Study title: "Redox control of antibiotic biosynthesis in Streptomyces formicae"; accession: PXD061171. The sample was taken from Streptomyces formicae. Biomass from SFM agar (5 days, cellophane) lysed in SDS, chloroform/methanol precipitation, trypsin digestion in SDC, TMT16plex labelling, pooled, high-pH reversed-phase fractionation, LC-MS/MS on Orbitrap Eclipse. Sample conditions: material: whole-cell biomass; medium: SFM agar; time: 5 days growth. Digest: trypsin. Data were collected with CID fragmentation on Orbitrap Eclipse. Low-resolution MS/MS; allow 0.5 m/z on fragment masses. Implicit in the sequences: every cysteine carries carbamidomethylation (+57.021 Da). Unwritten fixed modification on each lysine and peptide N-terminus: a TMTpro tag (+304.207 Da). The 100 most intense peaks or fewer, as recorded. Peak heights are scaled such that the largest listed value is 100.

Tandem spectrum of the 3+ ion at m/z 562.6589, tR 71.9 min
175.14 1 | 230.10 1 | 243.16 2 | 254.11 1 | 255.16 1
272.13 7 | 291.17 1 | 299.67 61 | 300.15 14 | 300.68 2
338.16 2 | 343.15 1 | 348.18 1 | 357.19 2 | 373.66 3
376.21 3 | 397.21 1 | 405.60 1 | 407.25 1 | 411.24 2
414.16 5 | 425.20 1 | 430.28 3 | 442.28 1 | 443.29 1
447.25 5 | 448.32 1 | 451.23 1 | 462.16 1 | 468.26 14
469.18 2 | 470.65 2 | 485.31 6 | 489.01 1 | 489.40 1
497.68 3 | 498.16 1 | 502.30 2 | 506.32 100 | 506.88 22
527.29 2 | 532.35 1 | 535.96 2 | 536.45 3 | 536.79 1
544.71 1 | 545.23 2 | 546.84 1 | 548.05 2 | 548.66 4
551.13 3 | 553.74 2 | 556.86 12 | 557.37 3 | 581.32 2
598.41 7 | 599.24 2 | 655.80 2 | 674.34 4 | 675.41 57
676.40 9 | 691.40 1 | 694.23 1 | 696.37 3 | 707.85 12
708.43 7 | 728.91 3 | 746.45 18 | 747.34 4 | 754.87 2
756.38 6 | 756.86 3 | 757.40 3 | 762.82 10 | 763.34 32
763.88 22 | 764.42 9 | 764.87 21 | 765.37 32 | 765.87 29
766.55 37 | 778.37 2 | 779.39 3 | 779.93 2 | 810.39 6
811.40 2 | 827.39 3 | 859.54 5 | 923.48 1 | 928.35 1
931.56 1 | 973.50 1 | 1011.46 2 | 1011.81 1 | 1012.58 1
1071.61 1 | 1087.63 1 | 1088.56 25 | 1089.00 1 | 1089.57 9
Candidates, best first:
1. AALDALNDIGRPR - high
Modified residues: only the fixed ones
Chemical formula: C66[13C]7H125N21[15N]2O22
Calculated monoisotopic mass: 1684.9545 Da
Mass error: +0.2 ppm
Cleavages seen: 10 of 12
Species: Streptomyces formicae
Neutral mass: 1684.955 Da
Assigned peaks:
272.13: y2
299.67: y5 2+
357.19: y6 2+
376.21: b1
447.25: b2
448.32: b2 M+1
468.26: y4-NH3
469.18: y4-NH3 M+1
485.31: y4
506.32: y9 2+
556.86: precursor-H2O 3+
581.32: y5-NH3
598.41: y5
599.24: y5 M+1
655.80: y12 2+
675.41: b4
676.40: b4 M+1
696.37: y6-NH3
707.85: b11 2+
746.45: b5
747.34: b5 M+1
756.38: b12 2+
810.39: y7-NH3
811.40: y7-NH3 M+1
827.39: y7
859.54: b6
1011.46: y9
1088.56: b8